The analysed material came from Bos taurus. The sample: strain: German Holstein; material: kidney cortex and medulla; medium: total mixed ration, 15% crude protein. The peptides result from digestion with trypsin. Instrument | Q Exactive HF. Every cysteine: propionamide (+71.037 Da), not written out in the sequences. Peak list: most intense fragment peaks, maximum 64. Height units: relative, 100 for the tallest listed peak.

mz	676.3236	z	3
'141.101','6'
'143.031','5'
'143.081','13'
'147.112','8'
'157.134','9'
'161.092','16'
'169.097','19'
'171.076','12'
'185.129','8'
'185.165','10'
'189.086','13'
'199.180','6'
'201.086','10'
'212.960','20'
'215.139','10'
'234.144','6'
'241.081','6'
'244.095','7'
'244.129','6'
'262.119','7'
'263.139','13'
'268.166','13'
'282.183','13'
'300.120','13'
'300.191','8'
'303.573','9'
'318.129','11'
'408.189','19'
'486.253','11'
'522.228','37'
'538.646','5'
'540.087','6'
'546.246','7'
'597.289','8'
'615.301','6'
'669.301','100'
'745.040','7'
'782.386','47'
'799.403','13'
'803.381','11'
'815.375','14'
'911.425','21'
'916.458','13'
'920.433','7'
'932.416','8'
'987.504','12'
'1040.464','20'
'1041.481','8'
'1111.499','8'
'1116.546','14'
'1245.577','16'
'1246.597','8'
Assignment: STELDKELAEEIFNCSK
Match confidence: secure
Theoretical neutral mass: 2025.9565 Da
Matched intensity: 66%
Taxon: Bos taurus
Measured neutral mass: 2025.949 Da
Ions assigned:
y1 147.11
y2 234.14
y3 408.19
y4 522.23
y5 669.30
y6 782.39
y7 911.43
y8 1040.46
y9 1111.50
b2 189.09
b3 318.13
b5 546.25
b7 803.38
b8 916.46
b9 987.50
b10 1116.55
b11 1245.58
b2-H2O 171.08
b3-H2O 300.12
b16-NH3^2 932.42
a2 161.09
int LA-CO 157.13
int LA 185.13
int AE 201.09
int DK 244.13
int FN 262.12
int ELDK 486.25